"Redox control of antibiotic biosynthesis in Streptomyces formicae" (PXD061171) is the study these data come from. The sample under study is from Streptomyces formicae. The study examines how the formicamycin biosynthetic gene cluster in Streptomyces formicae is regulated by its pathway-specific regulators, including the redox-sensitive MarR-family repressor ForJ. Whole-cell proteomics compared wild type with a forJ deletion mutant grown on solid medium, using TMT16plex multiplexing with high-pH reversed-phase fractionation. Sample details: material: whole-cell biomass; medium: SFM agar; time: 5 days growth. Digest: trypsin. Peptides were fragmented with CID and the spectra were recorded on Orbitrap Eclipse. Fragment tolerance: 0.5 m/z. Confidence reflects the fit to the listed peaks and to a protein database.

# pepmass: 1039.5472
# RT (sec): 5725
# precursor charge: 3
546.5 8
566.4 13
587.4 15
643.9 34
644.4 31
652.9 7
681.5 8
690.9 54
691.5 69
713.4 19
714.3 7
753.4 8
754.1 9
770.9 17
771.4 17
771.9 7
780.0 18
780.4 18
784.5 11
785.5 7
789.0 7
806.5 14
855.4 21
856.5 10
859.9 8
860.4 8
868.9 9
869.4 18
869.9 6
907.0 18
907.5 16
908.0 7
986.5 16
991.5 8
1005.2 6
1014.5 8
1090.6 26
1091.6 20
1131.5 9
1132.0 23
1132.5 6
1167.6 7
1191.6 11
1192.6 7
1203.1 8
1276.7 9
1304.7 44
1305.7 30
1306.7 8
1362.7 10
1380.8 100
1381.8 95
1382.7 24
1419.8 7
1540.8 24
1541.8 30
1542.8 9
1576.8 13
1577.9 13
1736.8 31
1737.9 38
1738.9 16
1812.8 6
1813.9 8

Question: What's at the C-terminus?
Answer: Residue: lysine (K).

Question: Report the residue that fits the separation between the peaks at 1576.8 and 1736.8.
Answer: Here the gap is 160.0, a match for cysteine (C) with carbamidomethylation with its residue mass of 160.0.

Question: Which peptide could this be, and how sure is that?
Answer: (tmtpro)-DVSSLGQVTIGGSAC(cam)PPSLMAAFDK(tmtpro)
Reliability: near certain
Competing matches: none found

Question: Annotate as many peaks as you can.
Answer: y2 (566.4) | b10++ (652.9) | b11++ (681.5) | y10++ (690.9) | y3 (713.4) | y3 13C (714.3) | b13++ (753.4) | y11++ (770.9) | b14-H2O++ (780.0) | y4 (784.5) | y4 13C (785.5) | b14++ (789.0) | b5 (806.5) | y5 (855.4) | y5 13C (856.5) | b15-H2O++ (859.9) | b15++ (868.9) | y15++ (907.0) | y6 (986.5) | b7 (991.5) | y17-H2O++ (1005.2) | y17++ (1014.5) | b8 (1090.6) | b8 13C (1091.6) | b20++ (1132.0) | b21++ (1167.6) | b9 (1191.6) | b9 13C (1192.6) | b10 (1304.7) | b10 13C (1305.7) | y10-H2O (1362.7) | y10 (1380.8) | y10 13C (1381.8) | y11 (1540.8) | b14 (1576.8) | b14 13C (1577.9) | b15 (1736.8) | y15 (1812.8) | y15 13C (1813.9)

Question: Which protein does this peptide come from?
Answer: 3-methylmercaptopropionyl-CoA ligase (DmdB) (KY5_3951c, A0A291QB85), residues 294 to 318.

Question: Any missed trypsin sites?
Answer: No missed cleavages.

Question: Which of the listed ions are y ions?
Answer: y2, y3, y4, y5, y6, y10, y11, y15 and y17.

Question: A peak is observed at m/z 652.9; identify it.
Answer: At m/z 652.9 the ion is b10++, which denotes the first 10 residues (DVSSLGQVTI), charge 2+.